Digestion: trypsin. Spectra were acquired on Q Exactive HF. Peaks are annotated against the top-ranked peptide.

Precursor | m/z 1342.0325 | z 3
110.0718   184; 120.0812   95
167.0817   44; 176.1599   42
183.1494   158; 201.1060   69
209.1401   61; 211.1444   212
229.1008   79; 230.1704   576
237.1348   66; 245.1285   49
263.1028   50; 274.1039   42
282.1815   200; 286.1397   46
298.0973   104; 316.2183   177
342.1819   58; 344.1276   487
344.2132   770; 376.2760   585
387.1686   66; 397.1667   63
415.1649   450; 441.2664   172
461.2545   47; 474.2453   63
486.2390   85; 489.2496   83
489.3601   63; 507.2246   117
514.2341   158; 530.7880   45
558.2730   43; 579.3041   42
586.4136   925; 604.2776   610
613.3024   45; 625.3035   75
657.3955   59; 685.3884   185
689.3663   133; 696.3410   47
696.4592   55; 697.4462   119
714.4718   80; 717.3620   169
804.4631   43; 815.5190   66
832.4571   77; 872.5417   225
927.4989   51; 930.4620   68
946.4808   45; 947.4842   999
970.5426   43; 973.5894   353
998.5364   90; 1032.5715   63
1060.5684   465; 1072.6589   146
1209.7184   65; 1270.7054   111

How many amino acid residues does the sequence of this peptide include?
Number of residues: 33.

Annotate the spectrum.
- 376.28: y1 +K(+229.16)
- 489.36: y2 +I
- 586.41: y3 +P
- 714.47: y4 +Q
- 815.52: y5 +T
- 872.54: y6 +G
- 973.59: y7 +T
- 1072.66: y8 +V
- 1209.72: y9 +H
- 344.21: b1 +(+229.16)-N
- 441.27: b2 +P
- 685.39: b4 +PF
- 832.46: b5 +F
- 947.48: b6 +D
- 1060.57: b7 +I
- 1270.71: b9 +PL
- 696.46: y4-H2O
- 697.45: y4-NH3
- 930.46: b6-NH3
- 316.22: a1
- 657.40: a4
- 804.46: a5
- 1032.57: a7
- 183.15: internal-IP-CO
- 201.11: internal-PM-CO
- 209.14: internal-HV-CO
- 211.14: internal-IP
- 229.10: internal-PM
- 237.13: internal-HV
- 245.13: internal-PF
- 263.10: internal-FD
- 274.10: internal-GES
- 282.18: internal-PLA
- 286.14: internal-DAV
- 298.10: internal-C(+57.02)H
- 342.18: internal-PPF
- 344.13: internal-PMD
- 397.17: internal-C(+57.02)HV
- 415.16: internal-APMD
- 489.25: internal-PPFF
- 507.22: internal-PFFD
- 514.23: internal-PMDAV
- 604.28: internal-PPFFD
- 613.30: internal-PMDAVV
- 625.30: internal-PLAPMD
- 717.36: internal-PPFFDI
- 110.07: imm. H
- 120.08: imm. F
- 230.17: tag ion

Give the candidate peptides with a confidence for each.
(+229.16)-NPPFFDIPLAPMDAVVGESADLEC(+57.02)HVTGTQPIK(+229.16) (prob. 0.99)